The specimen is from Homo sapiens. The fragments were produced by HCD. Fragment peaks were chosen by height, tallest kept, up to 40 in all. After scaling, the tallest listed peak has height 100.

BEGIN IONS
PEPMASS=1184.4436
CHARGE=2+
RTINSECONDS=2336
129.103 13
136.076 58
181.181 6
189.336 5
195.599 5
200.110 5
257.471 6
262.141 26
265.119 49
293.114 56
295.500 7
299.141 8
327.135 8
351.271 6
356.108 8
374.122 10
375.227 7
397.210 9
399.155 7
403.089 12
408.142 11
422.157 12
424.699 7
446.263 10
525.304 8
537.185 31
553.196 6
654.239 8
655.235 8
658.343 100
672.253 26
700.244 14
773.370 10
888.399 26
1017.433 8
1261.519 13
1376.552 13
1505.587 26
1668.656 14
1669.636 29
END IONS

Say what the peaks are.
262.141 -> y2; 375.227 -> y3; 446.263 -> y4; 658.343 -> y6; 773.370 -> y7; 888.399 -> y8; 1017.433 -> y9; 1261.519 -> y11; 1376.552 -> y12; 1505.587 -> y13; 1668.656 -> y14; 293.114 -> b2; 422.157 -> b3; 537.185 -> b4; 700.244 -> b5; 265.119 -> a2; 672.253 -> a5; 299.141 -> internal YY-28; 327.135 -> internal YY; 356.108 -> internal EED-18; 374.122 -> internal EED; 397.210 -> internal PDAL; 399.155 -> internal DPDA; 408.142 -> internal EDY; 525.304 -> internal PDALK; 136.076 -> immonium Y

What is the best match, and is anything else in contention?
YEEDYYEDDEEDDPDALKD [99%]

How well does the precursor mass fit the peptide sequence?
Calculation gives m/z 1184.4428, hence an error of +0.7 ppm.